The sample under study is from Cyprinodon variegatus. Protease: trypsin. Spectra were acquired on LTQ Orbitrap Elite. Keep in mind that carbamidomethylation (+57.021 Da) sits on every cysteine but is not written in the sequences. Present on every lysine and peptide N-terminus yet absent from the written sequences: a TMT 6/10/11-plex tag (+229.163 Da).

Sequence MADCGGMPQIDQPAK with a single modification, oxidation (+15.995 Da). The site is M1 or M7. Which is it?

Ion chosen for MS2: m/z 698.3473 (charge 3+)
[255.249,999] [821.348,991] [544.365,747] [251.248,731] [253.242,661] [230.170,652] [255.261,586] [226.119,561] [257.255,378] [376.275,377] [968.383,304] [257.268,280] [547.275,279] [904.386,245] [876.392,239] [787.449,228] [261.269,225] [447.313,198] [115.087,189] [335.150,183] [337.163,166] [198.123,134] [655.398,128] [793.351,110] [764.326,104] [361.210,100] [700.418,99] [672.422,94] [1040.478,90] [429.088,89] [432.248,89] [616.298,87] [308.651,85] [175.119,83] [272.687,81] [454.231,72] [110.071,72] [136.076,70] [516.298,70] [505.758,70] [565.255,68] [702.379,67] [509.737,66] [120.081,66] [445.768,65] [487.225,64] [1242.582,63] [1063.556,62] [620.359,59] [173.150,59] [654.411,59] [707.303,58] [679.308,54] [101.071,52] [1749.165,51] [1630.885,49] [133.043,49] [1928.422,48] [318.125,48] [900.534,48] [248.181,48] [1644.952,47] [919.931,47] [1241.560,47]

Looking at b3 at 547.275, b5 at 764.326 and b6 at 821.348, the match is with M7, not with M1. M7 is the site: MADCGGM(ox)PQIDQPAK.

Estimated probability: 0.99
Assignments: y1 at 376.275 | y2 at 447.313 | y3 at 544.365 | y3(2+) at 272.687 | y4 at 672.422 | y5 at 787.449 | y6 at 900.534 | b1 at 361.210 | b2 at 432.248 | b3 at 547.275 | b4 at 707.303 | b5 at 764.326 | b6 at 821.348 | b7 at 968.383 | y4-18 at 654.411 | y4-17 at 655.398 | b7-64 at 904.386 | b10-64 at 1242.582 | a4 at 679.308 | a6 at 793.351 | internal PQID at 454.231 | Q immonium at 101.071 | C(cam) immonium at 133.043 | cleaved tag at 230.170